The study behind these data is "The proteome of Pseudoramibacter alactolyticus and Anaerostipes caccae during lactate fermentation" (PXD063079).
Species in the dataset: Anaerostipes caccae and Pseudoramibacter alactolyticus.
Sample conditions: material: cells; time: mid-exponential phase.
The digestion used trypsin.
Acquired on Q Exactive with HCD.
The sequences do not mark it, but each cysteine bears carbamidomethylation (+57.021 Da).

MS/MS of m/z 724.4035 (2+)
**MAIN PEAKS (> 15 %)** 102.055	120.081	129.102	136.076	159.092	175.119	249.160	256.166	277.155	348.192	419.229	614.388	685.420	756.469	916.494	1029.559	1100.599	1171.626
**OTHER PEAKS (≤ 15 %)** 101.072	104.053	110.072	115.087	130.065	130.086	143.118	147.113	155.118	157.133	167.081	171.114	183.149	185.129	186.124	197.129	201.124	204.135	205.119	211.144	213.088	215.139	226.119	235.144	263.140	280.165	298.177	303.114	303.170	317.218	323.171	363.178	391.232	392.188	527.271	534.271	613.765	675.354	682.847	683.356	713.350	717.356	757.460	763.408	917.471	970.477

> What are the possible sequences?
YLAAICAAPTVLGK
Probability correct: 99%
Runners-up: none

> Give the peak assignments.
147.113 = y1; 204.135 = y2; 317.218 = y3; 614.388 = y6; 685.420 = y7; 756.469 = y8; 916.494 = y9; 277.155 = b2; 348.192 = b3; 419.229 = b4; 129.102 = y1-H2O; 130.086 = y1-NH3; 186.124 = y2-H2O; 249.160 = a2; 391.232 = a4; 143.118 = int. LG-CO; 157.133 = int. LA-CO; 171.114 = int. LG; 185.129 = int. LA; 201.124 = int. TV; 256.166 = int. LAA; 280.165 = int. PTV-H2O; 298.177 = int. PTV; 303.114 = int. CAA; 136.076 = Imm-Y

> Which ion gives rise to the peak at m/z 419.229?
m/z 419.229 corresponds to b4, i.e. the first 4 residues (YLAA), charge 1+.

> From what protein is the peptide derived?
DJ-1 family protein (ANACAC_03406, B0MIF2, Anaerostipes caccae), residues 98 to 111.

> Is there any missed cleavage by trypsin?
No missed sites.